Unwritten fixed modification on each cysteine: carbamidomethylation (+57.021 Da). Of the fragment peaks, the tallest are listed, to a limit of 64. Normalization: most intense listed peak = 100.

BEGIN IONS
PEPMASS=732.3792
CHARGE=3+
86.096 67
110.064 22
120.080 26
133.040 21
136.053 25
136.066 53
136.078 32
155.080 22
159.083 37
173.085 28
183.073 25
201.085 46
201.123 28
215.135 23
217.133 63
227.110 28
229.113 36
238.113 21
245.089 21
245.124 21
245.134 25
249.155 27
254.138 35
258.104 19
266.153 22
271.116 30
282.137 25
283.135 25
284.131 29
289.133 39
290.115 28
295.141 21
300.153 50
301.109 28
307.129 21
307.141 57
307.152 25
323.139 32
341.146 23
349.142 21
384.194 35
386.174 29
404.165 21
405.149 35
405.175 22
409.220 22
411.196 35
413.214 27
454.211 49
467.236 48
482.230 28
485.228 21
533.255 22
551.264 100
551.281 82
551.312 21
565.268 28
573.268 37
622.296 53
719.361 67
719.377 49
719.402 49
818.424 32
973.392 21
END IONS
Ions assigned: y2+ (307.141) | y3+ (454.211) | y4+ (551.264) | y5+ (622.296) | y6+ (719.361) | y7+ (818.424) | b2+ (201.085) | b3+ (300.153) | y2-H2O+ (289.133) | y2-NH3+ (290.115) | y4-H2O+ (533.255) | b2-H2O+ (183.073) | b5-H2O+ (482.230) | int(PAPF) (413.214) | immonium L/I (86.096) | immonium F (120.080) | immonium Y (136.078)
Leading candidate: EAVEATGATATVIYVPAPFCK
Estimated confidence: high
Modifications: only the fixed ones
Monoisotopic mass: 2194.0980 Da
Error: +8.1 ppm
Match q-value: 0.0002
Residues whose order the peaks leave open: E1-A2, E4-Y14, C20-K21

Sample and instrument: The biological material was derived from Klebsiella pneumoniae. The sample: extract: phosphopeptide enrichment. Proteins were digested with trypsin. Spectrometer: TripleTOF 5600.